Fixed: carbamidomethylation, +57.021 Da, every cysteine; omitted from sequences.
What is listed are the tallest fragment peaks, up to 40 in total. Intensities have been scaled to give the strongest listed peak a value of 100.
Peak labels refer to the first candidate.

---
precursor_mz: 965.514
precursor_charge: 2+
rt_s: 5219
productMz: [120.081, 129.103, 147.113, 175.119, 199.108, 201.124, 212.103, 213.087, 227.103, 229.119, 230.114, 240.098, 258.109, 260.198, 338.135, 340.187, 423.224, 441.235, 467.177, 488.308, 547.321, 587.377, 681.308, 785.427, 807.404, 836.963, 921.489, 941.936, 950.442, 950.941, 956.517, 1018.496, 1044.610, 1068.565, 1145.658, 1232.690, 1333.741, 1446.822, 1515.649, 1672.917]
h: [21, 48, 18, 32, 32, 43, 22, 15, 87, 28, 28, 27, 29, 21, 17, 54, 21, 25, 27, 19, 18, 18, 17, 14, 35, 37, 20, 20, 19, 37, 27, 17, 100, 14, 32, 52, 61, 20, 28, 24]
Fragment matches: imm F = 120.081 | y1-H2O = 129.103 | y1 = 147.113 | int. TP = 199.108 | int. VE-CO = 201.124 | int. PN = 212.103 | int. EP = 227.103 | int. VE = 229.119 | a2 = 230.114 | b2-H2O = 240.098 | b2 = 258.109 | y2 = 260.198 | b3-NH3 = 338.135 | int. PEL = 340.187 | int. PELT = 441.235 | b4-NH3 = 467.177 | y4 = 488.308 | y5 = 587.377 | b6-NH3 = 681.308 | y15++ = 836.963 | y9 = 1044.610 | y10 = 1145.658 | y11 = 1232.690 | y12 = 1333.741 | y13 = 1446.822 | y15 = 1672.917
First choice: QEPELTSTPNFVVEVIK
Conf.: 99%
Modifications: none
Chemical formula: C87H140N20O29
Share of listed intensity explained: 74%
Protein match: Complement component 1 Q subcomponent-binding protein, mitochondrial (C1QBP, Q07021)
Location: 158-174
Organism: Homo sapiens
Observed mass: 1929.013 Da
Order taken from the database: Q1-E2, P3-E4, P9-V12, E14-V15

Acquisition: Sample organism: Homo sapiens. The sample: material: bladder tissue; method: LC-MS/MS, Q Exactive HF. Fragmentation mode: HCD.